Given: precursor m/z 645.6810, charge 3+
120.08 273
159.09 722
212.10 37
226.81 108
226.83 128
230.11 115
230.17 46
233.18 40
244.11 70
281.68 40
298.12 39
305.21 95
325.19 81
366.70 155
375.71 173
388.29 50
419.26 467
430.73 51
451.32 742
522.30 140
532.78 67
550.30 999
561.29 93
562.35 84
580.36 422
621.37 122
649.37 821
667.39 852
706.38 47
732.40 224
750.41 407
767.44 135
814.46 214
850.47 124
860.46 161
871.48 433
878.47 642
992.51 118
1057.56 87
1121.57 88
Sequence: [TMTpro]-NMVTQWGFSEK[TMTpro]
Posterior probability: 0.99
Modified residues: a TMTpro tag on the N-terminus and a TMTpro tag on K11 | Chemical formula: C75[13C]14H137N17[15N]4O24S | Monoisotopic mass: 1934.0217 Da | Bond coverage: 10 of 10 | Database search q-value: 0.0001
Peak labels: b2 at 550.30 | y3 at 667.39 | b3 at 649.37 | y1 at 451.32 | imm W at 159.09 | b5 at 878.47 | b1 at 419.26 | y5 at 871.48 | y2 at 580.36 | b4 at 750.41 | imm F at 120.08 | b4-H2O at 732.40 | y4 at 814.46 | b5-H2O at 860.46 | a2 at 522.30 | a5 at 850.47 | a3 at 621.37 | internal TQ at 230.11 | cleaved tag at 305.21 | b7 at 1121.57 | y6 at 1057.56 | y2-H2O at 562.35 | internal WG at 244.11 | y2-H2O²⁺ at 281.68 | internal TQ-H2O at 212.10

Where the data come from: Cleavage enzyme: trypsin. The mass spectrometer was Orbitrap Fusion Lumos.